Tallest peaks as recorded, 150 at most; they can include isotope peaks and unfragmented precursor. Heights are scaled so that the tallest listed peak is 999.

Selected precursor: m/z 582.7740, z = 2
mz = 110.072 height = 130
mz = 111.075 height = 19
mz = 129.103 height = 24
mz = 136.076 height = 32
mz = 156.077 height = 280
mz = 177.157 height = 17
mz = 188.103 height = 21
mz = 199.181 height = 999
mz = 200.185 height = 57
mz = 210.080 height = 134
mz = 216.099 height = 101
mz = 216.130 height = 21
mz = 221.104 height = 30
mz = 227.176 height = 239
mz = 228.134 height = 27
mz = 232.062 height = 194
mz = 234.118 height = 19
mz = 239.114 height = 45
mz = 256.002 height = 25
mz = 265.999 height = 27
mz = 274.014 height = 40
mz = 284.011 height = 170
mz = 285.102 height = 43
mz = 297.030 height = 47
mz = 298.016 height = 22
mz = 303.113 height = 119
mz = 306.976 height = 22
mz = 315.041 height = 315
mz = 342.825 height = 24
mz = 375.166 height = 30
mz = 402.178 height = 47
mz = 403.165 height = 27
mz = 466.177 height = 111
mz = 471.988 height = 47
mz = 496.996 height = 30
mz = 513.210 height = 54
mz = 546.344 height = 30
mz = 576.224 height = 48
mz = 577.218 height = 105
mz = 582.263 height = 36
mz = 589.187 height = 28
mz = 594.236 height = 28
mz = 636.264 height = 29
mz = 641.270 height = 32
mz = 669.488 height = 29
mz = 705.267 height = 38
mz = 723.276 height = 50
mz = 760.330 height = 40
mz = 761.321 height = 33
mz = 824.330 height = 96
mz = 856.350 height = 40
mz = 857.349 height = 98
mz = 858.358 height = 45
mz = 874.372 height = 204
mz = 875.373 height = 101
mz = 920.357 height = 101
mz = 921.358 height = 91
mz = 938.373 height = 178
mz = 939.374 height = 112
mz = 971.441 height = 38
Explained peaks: 156.077 y1 | 303.113 y2 | 466.177 y3 | 594.236 y4 | 723.276 y5 | 824.330 y6 | 938.373 y7 | 227.176 b2 | 239.114 y2-CH4SO | 285.102 y2-H2O | 402.178 y3-CH4SO | 576.224 y4-H2O | 705.267 y5-H2O | 760.330 y6-CH4SO | 874.372 y7-CH4SO | 920.357 y7-H2O | 199.181 a2 | 188.103 int(NT-CO) | 216.099 int(NT) | 228.134 int(IN) | 110.072 Imm-H | 136.076 Imm-Y | 111.075 Imm-H M+1 | 200.185 a2 M+1 | 875.373 y7-CH4SO M+1 | 921.358 y7-H2O M+1 | 939.374 y7 M+1
Best candidate: IINTEQYM[+15.9949]H
Confidence: 0.99
Elemental formula: C50H77N13O17S | Theoretical neutral mass: 1163.5281 Da | Precursor mass error: +4.6 ppm | Intensity explained: 64% | Bonds covered: 7 of 8 | Measured neutral mass: 1163.533 Da

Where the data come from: The sample was taken from Homo sapiens. MS/MS fragmentation: HCD.